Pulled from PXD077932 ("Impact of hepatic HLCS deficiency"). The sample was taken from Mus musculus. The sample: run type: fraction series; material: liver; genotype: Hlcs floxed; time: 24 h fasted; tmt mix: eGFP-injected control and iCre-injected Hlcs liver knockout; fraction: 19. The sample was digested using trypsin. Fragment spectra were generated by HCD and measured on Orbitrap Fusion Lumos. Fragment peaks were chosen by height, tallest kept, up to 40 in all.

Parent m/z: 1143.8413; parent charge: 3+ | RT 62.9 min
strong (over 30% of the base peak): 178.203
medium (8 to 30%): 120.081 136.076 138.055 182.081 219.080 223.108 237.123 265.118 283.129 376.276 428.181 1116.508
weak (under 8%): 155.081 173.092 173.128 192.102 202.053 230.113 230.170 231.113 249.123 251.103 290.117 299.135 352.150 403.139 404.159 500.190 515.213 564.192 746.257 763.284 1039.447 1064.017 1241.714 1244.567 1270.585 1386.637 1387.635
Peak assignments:
- y1 +Y, 182.081
- y2 +T, 283.129
- b2 +AM(ox), 219.080
- b3 +A, 290.117
- b4 +N, 404.159
- b5 +C(cam), 564.192
- b7 +QA, 763.284
- b21++, 1039.447
- y2-H2O, 265.118
- y3-H2O, 428.181
- y4-H2O, 515.213
- b2-CH4SO, 155.081
- b5-CH4SO, 500.190
- b7-NH3, 746.257
- internal SYT, 352.150
- internal NC(cam)Q, 403.139
- immonium F, 120.081
- immonium Y, 136.076
Match: AM(ox)ANC(cam)QAAQGQYVHTGSSGAAATQSLFTASYTY
How sure: fairly high, 90%
Share of listed intensity explained: 40%
Bonds covered: 8 of 32
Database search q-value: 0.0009
Order not fixed by the main ion series: A1-M2, Q6-A7, A8-A21, A22-Y31